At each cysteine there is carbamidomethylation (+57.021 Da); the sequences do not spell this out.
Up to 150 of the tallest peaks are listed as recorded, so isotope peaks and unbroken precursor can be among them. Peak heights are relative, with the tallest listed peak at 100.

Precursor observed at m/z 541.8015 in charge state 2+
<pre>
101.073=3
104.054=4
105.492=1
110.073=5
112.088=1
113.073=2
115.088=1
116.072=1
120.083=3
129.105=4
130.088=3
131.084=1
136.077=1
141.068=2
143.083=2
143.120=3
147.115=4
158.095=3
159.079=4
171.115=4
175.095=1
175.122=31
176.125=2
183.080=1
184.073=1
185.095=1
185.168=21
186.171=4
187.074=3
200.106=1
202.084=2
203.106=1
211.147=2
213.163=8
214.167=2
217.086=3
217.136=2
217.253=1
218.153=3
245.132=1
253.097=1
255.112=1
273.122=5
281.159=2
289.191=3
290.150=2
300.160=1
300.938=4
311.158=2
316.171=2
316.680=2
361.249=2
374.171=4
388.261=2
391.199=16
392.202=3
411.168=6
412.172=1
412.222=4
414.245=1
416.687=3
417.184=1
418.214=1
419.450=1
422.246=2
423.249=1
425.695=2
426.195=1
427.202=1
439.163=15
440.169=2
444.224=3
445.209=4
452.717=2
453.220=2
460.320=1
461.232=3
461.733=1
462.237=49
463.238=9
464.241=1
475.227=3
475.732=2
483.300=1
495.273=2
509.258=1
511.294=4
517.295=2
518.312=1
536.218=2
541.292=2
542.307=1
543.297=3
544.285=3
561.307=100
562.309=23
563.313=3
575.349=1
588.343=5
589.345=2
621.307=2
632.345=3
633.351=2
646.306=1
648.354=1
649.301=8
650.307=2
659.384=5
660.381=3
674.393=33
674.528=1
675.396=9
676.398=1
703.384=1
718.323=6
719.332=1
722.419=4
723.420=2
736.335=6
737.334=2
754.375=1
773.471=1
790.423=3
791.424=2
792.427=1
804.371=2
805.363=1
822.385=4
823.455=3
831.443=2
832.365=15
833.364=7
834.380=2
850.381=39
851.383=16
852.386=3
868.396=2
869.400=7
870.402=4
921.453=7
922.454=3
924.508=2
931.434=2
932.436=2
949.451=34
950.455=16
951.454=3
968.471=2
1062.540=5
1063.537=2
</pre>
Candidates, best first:
1. GTTTFDVTLK (90%)
Modifications: none
Chemical formula: C48H79N11O17
Monoisotopic mass: 1081.5655 Da
Precursor mass error: +21.1 ppm
Share of listed intensity explained: 4%
Backbone bonds with an ion: 6 of 9
Labelled peaks: 120.083 F immonium, 129.105 y1-H2O, 130.088 y1-NH3, 131.084 a2, 141.068 b2-H2O, 147.115 y1, 159.079 b2, 361.249 y3, 460.320 y4, 575.349 y5, 722.419 y6, 723.420 y6 M+1
Likely also present: DADHPLSNVIVATDR, charge 3, m/z 541.62; its peaks: 175.122 y1, 187.074 b2, 290.150 y2, 391.199 y3, 439.163 b4, 462.237 y4, 536.218 b5, 561.307 y5, 649.301 b6, 674.393 y6, 736.335 b7, 850.381 b8, 949.451 b9, 1062.540 b10

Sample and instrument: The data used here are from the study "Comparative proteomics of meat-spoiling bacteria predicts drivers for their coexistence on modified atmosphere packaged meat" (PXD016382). Sample details: material: bacterial cells; medium: meat simulation medium; time: exponential growth phase. The peptides come from proteins digested with trypsin. MS instrument: Q Exactive HF-X | fragmentation: HCD.